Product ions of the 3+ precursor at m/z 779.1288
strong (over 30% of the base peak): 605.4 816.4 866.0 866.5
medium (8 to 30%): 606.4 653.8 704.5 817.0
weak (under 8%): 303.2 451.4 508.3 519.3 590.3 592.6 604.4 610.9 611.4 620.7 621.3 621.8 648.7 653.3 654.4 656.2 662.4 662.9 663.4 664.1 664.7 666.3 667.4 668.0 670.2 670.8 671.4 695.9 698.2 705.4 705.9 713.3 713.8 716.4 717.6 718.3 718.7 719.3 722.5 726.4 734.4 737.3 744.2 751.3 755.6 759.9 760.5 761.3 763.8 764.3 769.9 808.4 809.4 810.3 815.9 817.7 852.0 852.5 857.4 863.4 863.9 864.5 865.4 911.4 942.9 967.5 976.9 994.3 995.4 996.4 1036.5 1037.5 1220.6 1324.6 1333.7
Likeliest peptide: [+304.2071]-ILSTSGLDEIGQLVPGK[+304.2071] - very strong, 99%
Mods: a TMTpro tag on the N-terminus and a TMTpro tag on K17
Theoretical neutral mass: 2334.3656 Da
Mass error: -0.4 ppm
Cleavages seen: 7 of 16
Protein match: Putative secreted protein (KY5_2989, A0A291Q938)
Protein positions: 300-316
Protein's organism: Streptomyces formicae
Precursor neutral mass: 2334.365 Da
Assignments: y1 (451.4); y3 (605.4); y3 isotope (606.4); b9++ (610.9); b10++ (667.4); y4 (704.5); y4 isotope (705.4); y11++ (737.3); b12++ (759.9); b13++ (816.4); b14++ (866.0)

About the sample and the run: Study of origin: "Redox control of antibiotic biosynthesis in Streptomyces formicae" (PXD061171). The sample is from Streptomyces formicae. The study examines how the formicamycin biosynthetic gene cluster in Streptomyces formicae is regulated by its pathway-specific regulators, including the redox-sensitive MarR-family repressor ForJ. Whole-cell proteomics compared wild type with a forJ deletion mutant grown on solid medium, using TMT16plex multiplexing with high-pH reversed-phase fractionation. Digest: trypsin. Recorded with CID fragmentation (instrument: Orbitrap Eclipse). The fragment scans are low resolution (about ±0.5 m/z).